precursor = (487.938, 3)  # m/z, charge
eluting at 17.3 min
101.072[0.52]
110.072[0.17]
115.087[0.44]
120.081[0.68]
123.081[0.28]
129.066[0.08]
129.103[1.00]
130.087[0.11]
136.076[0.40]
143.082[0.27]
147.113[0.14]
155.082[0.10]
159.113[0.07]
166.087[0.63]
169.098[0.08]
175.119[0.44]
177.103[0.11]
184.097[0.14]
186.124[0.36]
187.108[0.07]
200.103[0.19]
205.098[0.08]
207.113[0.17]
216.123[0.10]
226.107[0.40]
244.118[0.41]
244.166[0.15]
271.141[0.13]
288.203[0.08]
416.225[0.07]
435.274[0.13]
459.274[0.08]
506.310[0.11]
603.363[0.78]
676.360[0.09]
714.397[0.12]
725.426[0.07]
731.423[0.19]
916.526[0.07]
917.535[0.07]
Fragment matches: 175.119: y1, 288.203: y2, 435.274: y3, 506.310: y4, 603.363: y5, 731.423: y6, 143.082: b2, 271.141: b3, 714.397: y6-NH3, 115.087: a2, 101.072: Q immonium, 120.081: F immonium
Likeliest peptide: AAQAGFGKQPAFIR - 0.99
Modified residues: none; Monoisotopic mass: 1460.7888 Da; Share of listed intensity explained: 41%; Bonds covered: 8 of 13; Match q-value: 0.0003; Taxon: Nitrospira moscoviensis; Order not fixed by the main ion series: A4-K8

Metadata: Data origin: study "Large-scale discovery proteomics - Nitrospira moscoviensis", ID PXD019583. The biological material was derived from Nitrospira moscoviensis. Conditions of this sample: strain: M-1; genome: NZ_CP011801.1; material: cells; medium: NOB mineral salts medium with nitrite; setting: membrane bioreactor, steady state; extract: membrane protein fraction (DDM solubilised). Peptides were generated by digestion with trypsin. The mass spectrometer used for acquisition was Q Exactive.